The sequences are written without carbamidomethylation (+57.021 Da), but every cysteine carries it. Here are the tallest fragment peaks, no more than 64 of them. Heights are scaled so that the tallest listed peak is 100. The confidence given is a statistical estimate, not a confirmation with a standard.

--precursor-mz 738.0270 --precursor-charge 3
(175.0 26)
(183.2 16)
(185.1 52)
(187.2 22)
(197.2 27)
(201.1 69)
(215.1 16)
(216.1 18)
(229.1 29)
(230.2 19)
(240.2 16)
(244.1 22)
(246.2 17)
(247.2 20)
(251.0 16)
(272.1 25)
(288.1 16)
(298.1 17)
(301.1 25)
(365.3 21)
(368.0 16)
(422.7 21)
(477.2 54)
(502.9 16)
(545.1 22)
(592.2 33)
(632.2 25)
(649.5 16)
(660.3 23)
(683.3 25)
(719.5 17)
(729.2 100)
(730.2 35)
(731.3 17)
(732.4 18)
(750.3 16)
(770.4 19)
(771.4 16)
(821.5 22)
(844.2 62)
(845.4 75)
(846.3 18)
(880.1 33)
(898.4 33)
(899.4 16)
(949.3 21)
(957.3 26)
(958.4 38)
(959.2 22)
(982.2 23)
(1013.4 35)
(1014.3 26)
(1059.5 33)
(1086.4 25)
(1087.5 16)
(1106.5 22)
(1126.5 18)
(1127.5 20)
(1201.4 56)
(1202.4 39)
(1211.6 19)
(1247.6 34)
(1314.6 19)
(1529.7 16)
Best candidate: K(+8.01)LGFTQSQIDEIDHDYER(+10.01)
Estimated confidence: near certain
Modified residues: a heavy SILAC label on K1 and a heavy SILAC label on R18 | Precursor error: +1.3 ppm | Matched intensity: 43% | Organism: Homo sapiens | Neutral mass: 2211.059 Da | Order not fixed by the main ion series: K1-L2, G3-F4, T5-Q6, Y16-E17
Fragment matches:
(175.0 26) [unassigned]
(183.2 16) [unassigned]
(185.1 52) [y1]
(187.2 22) [unassigned]
(197.2 27) [unassigned]
(201.1 69) [unassigned]
(215.1 16) [unassigned]
(216.1 18) [unassigned]
(229.1 29) [unassigned]
(230.2 19) [unassigned]
(240.2 16) [unassigned]
(244.1 22) [unassigned]
(246.2 17) [unassigned]
(247.2 20) [unassigned]
(251.0 16) [unassigned]
(272.1 25) [unassigned]
(288.1 16) [unassigned]
(298.1 17) [unassigned]
(301.1 25) [unassigned]
(365.3 21) [y5^2+]
(368.0 16) [unassigned]
(422.7 21) [y6^2+]
(477.2 54) [y3]
(502.9 16) [unassigned]
(545.1 22) [unassigned]
(592.2 33) [y4]
(632.2 25) [unassigned]
(649.5 16) [unassigned]
(660.3 23) [unassigned]
(683.3 25) [b6]
(719.5 17) [unassigned]
(729.2 100) [y5]
(730.2 35) [y5 M+1]
(731.3 17) [unassigned]
(732.4 18) [unassigned]
(750.3 16) [unassigned]
(770.4 19) [b7]
(771.4 16) [unassigned]
(821.5 22) [unassigned]
(844.2 62) [y6]
(845.4 75) [unassigned]
(846.3 18) [unassigned]
(880.1 33) [y14^2+]
(898.4 33) [b8]
(899.4 16) [b8 M+1]
(949.3 21) [unassigned]
(957.3 26) [y7]
(958.4 38) [unassigned]
(959.2 22) [unassigned]
(982.2 23) [y16^2+]
(1013.4 35) [unassigned]
(1014.3 26) [unassigned]
(1059.5 33) [unassigned]
(1086.4 25) [y8]
(1087.5 16) [y8 M+1]
(1106.5 22) [unassigned]
(1126.5 18) [b10]
(1127.5 20) [unassigned]
(1201.4 56) [y9]
(1202.4 39) [y9 M+1]
(1211.6 19) [unassigned]
(1247.6 34) [unassigned]
(1314.6 19) [y10]
(1529.7 16) [y12]

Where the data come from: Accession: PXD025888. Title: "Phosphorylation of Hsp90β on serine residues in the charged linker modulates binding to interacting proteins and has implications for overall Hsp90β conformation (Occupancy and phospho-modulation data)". Sample source (organism): Homo sapiens. The instrument was Orbitrap Fusion. Fragment masses are of low resolution, good to about 0.5 m/z.